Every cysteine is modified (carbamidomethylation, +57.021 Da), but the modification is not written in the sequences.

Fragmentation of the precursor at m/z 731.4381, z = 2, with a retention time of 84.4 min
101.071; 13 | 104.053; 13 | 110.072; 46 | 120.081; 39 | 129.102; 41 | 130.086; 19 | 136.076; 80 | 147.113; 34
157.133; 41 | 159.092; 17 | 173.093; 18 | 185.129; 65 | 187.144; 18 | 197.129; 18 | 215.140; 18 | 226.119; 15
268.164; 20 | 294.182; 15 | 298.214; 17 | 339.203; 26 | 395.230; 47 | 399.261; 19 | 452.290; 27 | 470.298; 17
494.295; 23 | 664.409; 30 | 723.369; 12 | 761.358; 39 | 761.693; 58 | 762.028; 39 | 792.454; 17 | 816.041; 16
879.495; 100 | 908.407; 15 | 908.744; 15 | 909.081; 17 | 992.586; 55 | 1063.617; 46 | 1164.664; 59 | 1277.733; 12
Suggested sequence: ALLTALSQGLVTFK (near certain, 99%)
Monoisotopic mass: 1460.8603 Da
Mass error: +0.9 ppm
Protein match: Zinc finger protein 202 (ZNF202, O95125)
Protein's organism: Homo sapiens
Order taken from the database: A1-L2, S7-Q8, G9-L10
Peaks accounted for: [(879.495, "y8"), (185.129, "b2"), (1164.664, "y11"), (992.586, "y9"), (395.230, "y3"), (1063.617, "y10"), (157.133, "a2"), (129.102, "y1-H2O"), (120.081, "imm(F)"), (147.113, "y1"), (664.409, "y6"), (452.290, "b5-H2O"), (494.295, "y4"), (399.261, "b4"), (130.086, "y1-NH3"), (215.140, "int(LT)"), (173.093, "int(TA)"), (197.129, "int(LT-H2O)"), (187.144, "int(LT-CO)"), (470.298, "b5"), (298.214, "b3"), (294.182, "y2"), (101.071, "imm(Q)")]

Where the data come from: The sample material stems from Homo sapiens. Recorded for this sample: strain: U2OS; treatment: untreated; time: 0 h; extract: His10-SUMO-2 conjugate purification (denaturing). MS/MS fragmentation: HCD.